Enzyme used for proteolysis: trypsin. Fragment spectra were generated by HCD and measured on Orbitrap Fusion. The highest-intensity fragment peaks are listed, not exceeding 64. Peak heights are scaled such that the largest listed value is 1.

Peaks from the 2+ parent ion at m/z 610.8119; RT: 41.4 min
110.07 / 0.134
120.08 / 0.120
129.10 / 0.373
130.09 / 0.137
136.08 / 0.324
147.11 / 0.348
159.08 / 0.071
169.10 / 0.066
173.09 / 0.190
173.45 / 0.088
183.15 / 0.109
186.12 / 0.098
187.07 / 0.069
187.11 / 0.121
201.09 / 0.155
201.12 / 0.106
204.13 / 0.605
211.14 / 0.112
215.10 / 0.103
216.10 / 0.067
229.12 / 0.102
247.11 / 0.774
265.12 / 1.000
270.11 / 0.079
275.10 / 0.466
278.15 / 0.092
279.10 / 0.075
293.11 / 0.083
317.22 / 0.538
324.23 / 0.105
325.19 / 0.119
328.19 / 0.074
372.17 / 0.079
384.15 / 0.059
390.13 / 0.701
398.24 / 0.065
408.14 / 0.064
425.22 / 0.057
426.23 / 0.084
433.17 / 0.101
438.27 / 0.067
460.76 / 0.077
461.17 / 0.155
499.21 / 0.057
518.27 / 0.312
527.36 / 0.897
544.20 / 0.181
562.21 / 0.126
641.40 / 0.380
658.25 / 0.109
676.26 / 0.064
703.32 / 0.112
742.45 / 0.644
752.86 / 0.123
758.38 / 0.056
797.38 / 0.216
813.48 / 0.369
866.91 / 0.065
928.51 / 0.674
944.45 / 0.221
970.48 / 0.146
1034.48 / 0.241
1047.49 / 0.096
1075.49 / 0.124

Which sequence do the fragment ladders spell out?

Neutral mass 1219.609 Da (precursor m/z 610.8119, 2+).

y ladder from the C-terminus, baseline water + proton = 19.018:
y1 147.11: +128.09 = K
y2 204.13: +57.02 = G
y3 317.22: +113.09 = L/I
y5 527.36: +210.14 = tentatively L/I + P, order unknown
y6 641.40: +114.04 = N
y7 742.45: +101.05 = T
y8 813.48: +71.03 = A
y9 928.51: +115.03 = D
From the end of the y ladder to the whole peptide (MH+): 292.11 = tentatively E + Y, order unknown

b ions read from the N-terminal end; the starting point is a proton (1.007):
b2 293.11: +292.10 = tentatively E + Y, order unknown
b3 408.14: +115.03 = D

Partial sequence: [gap 292.10]DATN[gap 210.14]LGK. Mass does not tell L from I, so L stands for either.

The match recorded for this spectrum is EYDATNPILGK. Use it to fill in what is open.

292.10: EY, 292.106 by calculation
210.14: PI, 210.137 by calculation
The whole peptide comes to 1219.608 Da, against 1219.609 measured.

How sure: 0.99
Peak identities: y1-H2O 129.10, y1-NH3 130.09, Imm-Y 136.08, y1 147.11, int(AT) 173.09, int(PI-CO) 183.15, y2-H2O 186.12, y2-NH3 187.11, y2 204.13, int(PI) 211.14, int(TN) 216.10, a2 265.12, b2-H2O 275.10, int(YD) 279.10, b2 293.11, y3 317.22, int(PIL) 324.23, int(NPI) 325.19, b3-H2O 390.13, y8-H2O++ 398.24, b3 408.14, int(TNPI) 426.23, int(NPIL) 438.27, b4-H2O 461.17, y5 527.36, b5-H2O 562.21, y6 641.40, b6-H2O 676.26, y7 742.45, y8 813.48, y9 928.51
Likely also present: ADDRLPEFMK, charge 2, m/z 611.30; its peaks: b2 187.07, y2 278.15, y3 425.22, b7 797.38, b8 944.45, b9 1075.49